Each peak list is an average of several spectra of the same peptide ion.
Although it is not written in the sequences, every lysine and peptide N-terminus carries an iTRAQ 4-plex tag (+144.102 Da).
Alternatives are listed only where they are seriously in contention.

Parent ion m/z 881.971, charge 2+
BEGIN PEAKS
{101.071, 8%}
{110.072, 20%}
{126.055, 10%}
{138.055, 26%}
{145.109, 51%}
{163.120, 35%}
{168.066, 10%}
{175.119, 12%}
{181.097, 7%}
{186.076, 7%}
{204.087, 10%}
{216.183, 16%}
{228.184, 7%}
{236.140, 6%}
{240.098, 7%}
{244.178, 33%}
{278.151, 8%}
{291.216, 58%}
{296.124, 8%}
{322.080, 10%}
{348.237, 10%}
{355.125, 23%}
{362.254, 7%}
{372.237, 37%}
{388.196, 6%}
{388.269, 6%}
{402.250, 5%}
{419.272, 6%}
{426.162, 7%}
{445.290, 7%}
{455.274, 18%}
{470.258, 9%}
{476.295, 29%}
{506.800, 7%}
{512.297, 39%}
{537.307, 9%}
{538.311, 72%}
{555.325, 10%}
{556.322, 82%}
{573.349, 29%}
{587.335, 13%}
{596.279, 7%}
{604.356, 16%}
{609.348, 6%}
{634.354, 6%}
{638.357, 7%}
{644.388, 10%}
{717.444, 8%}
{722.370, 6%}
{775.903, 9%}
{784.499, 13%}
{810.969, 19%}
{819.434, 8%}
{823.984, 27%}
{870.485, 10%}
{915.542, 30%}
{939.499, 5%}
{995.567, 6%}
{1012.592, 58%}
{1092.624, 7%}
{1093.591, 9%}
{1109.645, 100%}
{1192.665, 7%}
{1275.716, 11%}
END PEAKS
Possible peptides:
- VQTT[Phospho]PPPTIQGQK, 70%
- VQT[Phospho]TPPPTIQGQK, 30%
The fragments leave the site open.
Matched peaks for the first candidate: Q immonium at 101.071; cleaved tag at 145.109; a1 at 216.183; b1 at 244.178; y1 at 291.216; b2 at 372.237; y2-NH3 at 402.250; y2 at 419.272; a3 at 445.290; b3-H2O at 455.274; y3 at 476.295; y8^2 at 506.800; internal PPTIQ at 537.307; y9^2 at 555.325; b4-H3PO4 at 556.322; y4 at 604.356; internal PPPTIQ at 634.354; y5 at 717.444; y7 at 915.542; y8-NH3 at 995.567; y8 at 1012.592; y9-NH3 at 1092.624; y9 at 1109.645

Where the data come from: Sample: Mus musculus. How were the ions fragmented? By HCD.